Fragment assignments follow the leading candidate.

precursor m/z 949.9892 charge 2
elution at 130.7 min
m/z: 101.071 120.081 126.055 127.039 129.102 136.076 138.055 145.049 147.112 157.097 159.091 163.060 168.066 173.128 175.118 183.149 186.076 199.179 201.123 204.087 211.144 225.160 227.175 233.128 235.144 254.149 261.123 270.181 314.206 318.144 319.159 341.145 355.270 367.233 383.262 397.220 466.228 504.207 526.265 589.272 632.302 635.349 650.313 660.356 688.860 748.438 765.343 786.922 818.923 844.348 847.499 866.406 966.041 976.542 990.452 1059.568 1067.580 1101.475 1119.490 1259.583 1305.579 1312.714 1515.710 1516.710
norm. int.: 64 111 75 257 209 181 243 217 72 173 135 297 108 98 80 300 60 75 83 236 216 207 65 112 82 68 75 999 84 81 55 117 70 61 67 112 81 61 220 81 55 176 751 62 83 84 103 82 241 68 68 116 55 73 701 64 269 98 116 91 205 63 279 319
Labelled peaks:
- 175.118: y1
- 635.349: y5
- 748.438: y6
- 847.499: y7
- 976.542: y8
- 660.356: y11(2+)
- 688.860: y12(2+)
- 818.923: y14(2+)
- 1312.714: y12-CH4SO
- 786.922: y14-CH4SO(2+)
- 235.144: a2
- 136.076: immonium Y
Top candidate: YVPYGPVM(+15.99)EVLPYLSR
Match confidence: 90%
Calculated monoisotopic mass: 1897.9648 Da | Precursor mass error: -0.5 ppm | Share of listed intensity explained: 12% | Bonds covered: 8 of 15 | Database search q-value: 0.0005 | Protein's organism: Mus musculus | Precursor neutral mass: 1897.964 Da | Order not fixed by the main ion series: Y1-V2, P3-Y4, P6-M8, P12-S15
Apparently also in the isolation window: GVILPIWEPQDPSFGDK, charge 2, m/z 949.49; its peaks: y1 147.112, b2 157.097, b3 270.181, y3 319.159, b4 383.262, y4 466.228, y6 650.313, y7 765.343, y9 990.452, y10 1119.490, y13 1515.710

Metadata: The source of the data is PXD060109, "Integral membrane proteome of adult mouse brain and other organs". Organism: Mus musculus. The protein sample was treated with trypsin for digestion.